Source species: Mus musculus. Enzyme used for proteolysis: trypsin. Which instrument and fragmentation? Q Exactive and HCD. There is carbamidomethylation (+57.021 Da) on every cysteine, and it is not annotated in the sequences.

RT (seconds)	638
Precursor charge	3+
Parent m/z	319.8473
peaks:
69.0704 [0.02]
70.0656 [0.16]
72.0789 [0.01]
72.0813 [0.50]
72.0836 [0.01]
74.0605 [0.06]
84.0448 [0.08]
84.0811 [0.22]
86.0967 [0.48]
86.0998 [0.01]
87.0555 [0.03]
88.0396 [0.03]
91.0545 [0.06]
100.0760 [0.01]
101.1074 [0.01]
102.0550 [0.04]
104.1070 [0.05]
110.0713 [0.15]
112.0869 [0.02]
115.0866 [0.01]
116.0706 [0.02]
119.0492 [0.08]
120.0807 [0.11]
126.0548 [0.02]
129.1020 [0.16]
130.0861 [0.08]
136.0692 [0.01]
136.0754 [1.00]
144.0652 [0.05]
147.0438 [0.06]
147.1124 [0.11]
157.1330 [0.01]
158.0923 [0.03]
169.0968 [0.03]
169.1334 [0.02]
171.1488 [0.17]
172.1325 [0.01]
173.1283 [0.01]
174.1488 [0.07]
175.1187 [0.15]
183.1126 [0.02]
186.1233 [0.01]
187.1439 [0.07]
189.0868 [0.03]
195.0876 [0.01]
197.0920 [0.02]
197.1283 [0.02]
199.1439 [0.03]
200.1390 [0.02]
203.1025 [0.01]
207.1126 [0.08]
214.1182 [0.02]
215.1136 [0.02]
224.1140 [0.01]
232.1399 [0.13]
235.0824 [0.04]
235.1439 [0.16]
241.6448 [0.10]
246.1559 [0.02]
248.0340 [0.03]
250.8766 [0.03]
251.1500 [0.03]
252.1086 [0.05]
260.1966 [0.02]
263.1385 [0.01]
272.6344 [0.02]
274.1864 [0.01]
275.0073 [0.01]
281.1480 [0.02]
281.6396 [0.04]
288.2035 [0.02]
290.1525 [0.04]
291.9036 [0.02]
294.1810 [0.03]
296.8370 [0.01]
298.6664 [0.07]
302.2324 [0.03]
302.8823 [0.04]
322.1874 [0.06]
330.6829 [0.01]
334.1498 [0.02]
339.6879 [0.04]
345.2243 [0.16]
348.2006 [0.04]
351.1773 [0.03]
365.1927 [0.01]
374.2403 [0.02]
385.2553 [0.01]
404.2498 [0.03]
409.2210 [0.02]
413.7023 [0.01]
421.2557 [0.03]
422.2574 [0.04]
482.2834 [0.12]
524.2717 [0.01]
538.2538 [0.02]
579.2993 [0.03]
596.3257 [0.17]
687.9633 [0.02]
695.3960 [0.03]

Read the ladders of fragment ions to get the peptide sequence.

With a charge of 3+, the precursor at m/z 319.8473 amounts to 956.520 Da as a neutral molecule.

y ions, from the C-terminus, starting at water plus a proton (19.018):
y1 175.1187: +156.1009 = R
y2 232.1399: +57.0212 = G
y3 345.2243: +113.0844 = L/I
y4 482.2834: +137.0591 = H
y5 596.3257: +114.0423 = N
y6 695.3960: +99.0703 = V
Last y ion to whole peptide (MH+): 262.13 = possibly V + Y (order not shown)

What the steps support is [262.13]VNHLGR; they leave the rest open. L = Leu or Ile.

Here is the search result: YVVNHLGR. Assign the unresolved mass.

YV accounts for the 262.13 gap (calc. 262.132).
Its calculated mass is 956.519 Da, and the precursor gives 956.520.

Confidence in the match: near certain, 99%
Ion assignments:
136.08	immonium Y
72.08	immonium V
86.10	immonium L/I
596.33	y5
171.15	int VV-CO
345.22	y3
235.14	a2
175.12	y1
110.07	immonium H
232.14	y2
482.28	y4
241.64	y4^2
298.67	y5^2
252.11	int NH
290.15	y5-NH3^2
339.69	y6-NH3^2
348.20	y6^2
199.14	int VV
579.30	y5-NH3
695.40	y6
158.09	y1-NH3
251.15	int HL
87.06	immonium N
351.18	int VNH
214.12	int VN
112.09	immonium R-NH3
215.11	y2-NH3
365.19	int NHL
224.11	int NH-CO
263.14	b2
186.12	int VN-CO